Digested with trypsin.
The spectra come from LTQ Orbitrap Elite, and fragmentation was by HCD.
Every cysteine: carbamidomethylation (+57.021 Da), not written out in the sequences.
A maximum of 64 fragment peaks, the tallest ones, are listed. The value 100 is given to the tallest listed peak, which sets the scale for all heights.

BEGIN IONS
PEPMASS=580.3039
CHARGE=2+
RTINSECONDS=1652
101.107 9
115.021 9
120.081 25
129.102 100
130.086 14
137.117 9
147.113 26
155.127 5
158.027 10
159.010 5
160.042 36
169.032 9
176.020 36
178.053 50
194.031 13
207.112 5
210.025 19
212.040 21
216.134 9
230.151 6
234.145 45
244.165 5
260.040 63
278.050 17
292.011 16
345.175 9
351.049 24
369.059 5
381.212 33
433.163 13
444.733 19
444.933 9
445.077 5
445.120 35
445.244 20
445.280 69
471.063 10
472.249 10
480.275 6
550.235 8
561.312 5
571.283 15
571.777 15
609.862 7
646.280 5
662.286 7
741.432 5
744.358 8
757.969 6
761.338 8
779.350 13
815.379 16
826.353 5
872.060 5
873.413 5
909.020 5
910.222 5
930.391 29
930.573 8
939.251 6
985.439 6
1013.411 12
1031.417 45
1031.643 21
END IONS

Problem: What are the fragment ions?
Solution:
ion	m/z
y1	147.113
y2	234.145
y3	381.212
y4	480.275
b2	230.151
b3	345.175
y1-H2O	129.102
y1-NH3	130.086
y2-H2O	216.134
a1	101.107
F immonium	120.081

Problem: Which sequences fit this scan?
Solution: KTDAYTVFSK
Est. probability: 0.99
Lower-ranked matches: -

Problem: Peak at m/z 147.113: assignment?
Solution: The ion y1 accounts for m/z 147.113: the last residue (K), charge 1+.